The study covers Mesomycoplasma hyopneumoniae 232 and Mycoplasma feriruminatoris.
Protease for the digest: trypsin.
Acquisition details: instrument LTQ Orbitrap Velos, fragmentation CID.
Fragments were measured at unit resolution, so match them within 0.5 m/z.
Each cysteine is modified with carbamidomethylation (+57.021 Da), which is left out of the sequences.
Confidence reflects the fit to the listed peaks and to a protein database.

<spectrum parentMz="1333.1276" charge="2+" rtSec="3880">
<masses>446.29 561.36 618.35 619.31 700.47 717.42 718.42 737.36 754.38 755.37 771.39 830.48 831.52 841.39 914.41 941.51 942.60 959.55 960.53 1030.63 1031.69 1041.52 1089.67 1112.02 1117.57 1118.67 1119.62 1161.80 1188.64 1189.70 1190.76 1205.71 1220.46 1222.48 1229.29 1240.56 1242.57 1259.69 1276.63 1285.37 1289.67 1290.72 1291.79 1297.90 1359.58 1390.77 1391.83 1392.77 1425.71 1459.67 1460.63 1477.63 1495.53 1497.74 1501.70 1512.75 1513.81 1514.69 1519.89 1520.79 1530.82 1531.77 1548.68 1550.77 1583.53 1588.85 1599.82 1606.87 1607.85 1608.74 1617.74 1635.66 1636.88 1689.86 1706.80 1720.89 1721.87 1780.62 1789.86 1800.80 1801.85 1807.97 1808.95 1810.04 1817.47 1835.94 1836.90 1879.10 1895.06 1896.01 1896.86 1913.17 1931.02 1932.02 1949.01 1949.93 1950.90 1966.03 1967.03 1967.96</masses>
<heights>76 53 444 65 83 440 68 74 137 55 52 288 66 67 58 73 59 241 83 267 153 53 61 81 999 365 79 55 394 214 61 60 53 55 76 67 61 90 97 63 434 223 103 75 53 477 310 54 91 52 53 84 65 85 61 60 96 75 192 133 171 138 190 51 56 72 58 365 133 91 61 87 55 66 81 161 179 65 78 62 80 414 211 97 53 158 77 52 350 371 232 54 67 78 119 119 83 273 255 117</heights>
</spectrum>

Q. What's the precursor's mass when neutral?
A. 2664.241 Da, where the mass equals 2 times (m/z − 1.00728).

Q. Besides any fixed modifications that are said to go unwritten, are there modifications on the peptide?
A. The answer is no.

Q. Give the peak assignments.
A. 446.29 y(4), 561.36 y(5), 618.35 y(6), 717.42 y(7), 830.48 y(8), 959.55 y(9), 1030.63 y(10), 1117.57 y(11), 1188.64 y(12), 1289.67 y(13), 1390.77 y(14), 1519.89 y(15), 1606.87 y(16), 1720.89 y(17), 1807.97 y(18), 1895.06 y(19), 1966.03 y(20), 1276.63 y(25)^2, 700.47 b(6), 771.39 b(7), 1477.63 b(14), 1548.68 b(15), 1635.66 b(16), 1706.80 b(17), 1835.94 b(18), 1949.01 b(19), 941.51 y(9)-H2O, 1501.70 y(15)-H2O, 1588.85 y(16)-H2O, 1789.86 y(18)-H2O, 754.38 b(7)-NH3, 841.39 b(8)-NH3, 1041.52 b(10)-H2O, 1359.58 b(13)-NH3, 1459.67 b(14)-H2O, 1460.63 b(14)-NH3, 1617.74 b(16)-H2O, 1689.86 b(17)-NH3, 1931.02 b(19)-H2O, 619.31 y(6)+i, 718.42 y(7)+i, 755.37 b(7)-NH3+i, 831.52 y(8)+i, 960.53 y(9)+i, 1031.69 y(10)+i, 1118.67 y(11)+i, 1189.70 y(12)+i, 1290.72 y(13)+i, 1391.83 y(14)+i, 1520.79 y(15)+i, 1607.85 y(16)+i, 1721.87 y(17)+i, 1808.95 y(18)+i, 1836.90 b(18)+i, 1896.01 y(19)+i, 1949.93 b(19)+i, 1967.03 y(20)+i

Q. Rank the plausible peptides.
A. LENSQQASSNSETTASAEIVGDEIGK (prob. 0.99)

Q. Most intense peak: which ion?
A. The annotation at m/z 1117.57 is y(11), which stands for the last 11 residues (SAEIVGDEIGK), charge 1+.

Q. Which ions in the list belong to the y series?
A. y4, y5, y6, y7, y8, y9, y10, y11, y12, y13, y14, y15, y16, y17, y18, y19, y20 and y25.

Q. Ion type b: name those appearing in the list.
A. b6, b7, b14, b15, b16, b17, b18 and b19.